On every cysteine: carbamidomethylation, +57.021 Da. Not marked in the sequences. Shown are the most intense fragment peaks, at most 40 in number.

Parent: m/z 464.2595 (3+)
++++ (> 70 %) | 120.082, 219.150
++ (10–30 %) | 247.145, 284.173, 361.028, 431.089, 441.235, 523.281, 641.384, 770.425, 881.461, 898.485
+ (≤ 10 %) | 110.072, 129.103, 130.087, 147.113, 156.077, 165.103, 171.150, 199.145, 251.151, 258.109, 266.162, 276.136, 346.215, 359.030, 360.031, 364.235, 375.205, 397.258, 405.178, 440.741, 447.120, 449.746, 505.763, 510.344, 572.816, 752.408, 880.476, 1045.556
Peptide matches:
#1 FVVFQEMLLHK (prob. 99%)
Precursor error: +6.3 ppm
Intensity explained: 86%
Bond coverage: 9 of 10
Neutral mass: 1389.757 Da
Matched peaks: 147.113 is y1 | 284.173 is y2 | 397.258 is y3 | 510.344 is y4 | 641.384 is y5 | 770.425 is y6 | 898.485 is y7 | 449.746 is y7^2 | 1045.556 is y8 | 523.281 is y8^2 | 572.816 is y9^2 | 247.145 is b2 | 346.215 is b3 | 129.103 is y1-18 | 130.087 is y1-17 | 266.162 is y2-18 | 880.476 is y7-18 | 881.461 is y7-17 | 440.741 is y7-18^2 | 441.235 is y7-17^2 | 219.150 is a2 | 171.150 is internal VV-28 | 199.145 is internal VV | 251.151 is internal LH | 258.109 is internal QE | 276.136 is internal FQ | 364.235 is internal LLH | 375.205 is internal VFQ | 405.178 is internal FQE | 110.072 is imm H | 120.082 is imm F

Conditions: The material is from Homo sapiens. The fragmentation method was HCD.